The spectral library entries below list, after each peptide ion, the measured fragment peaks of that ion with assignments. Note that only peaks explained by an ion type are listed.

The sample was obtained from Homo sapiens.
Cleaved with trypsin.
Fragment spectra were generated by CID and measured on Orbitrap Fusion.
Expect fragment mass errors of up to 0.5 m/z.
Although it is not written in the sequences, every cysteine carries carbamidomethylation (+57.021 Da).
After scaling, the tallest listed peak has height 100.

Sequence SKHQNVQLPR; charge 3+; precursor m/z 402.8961
272.27,"33.2"(y2+) 347.75,"53.9"(b6++) 353.33,"13.3"(b3+) 385.16,"100.0"(y3+) 386.20,"15.6"(y3+ iso1)
397.20,"70.5"(precursor-H2O+++) 468.42,"21.2"(b8++) 496.38,"59.5"(y8++) 513.38,"99.8"(y4+) 514.33,"25.5"(y4+ iso1)
612.54,"9.8"(y5+)
Confidence: 99%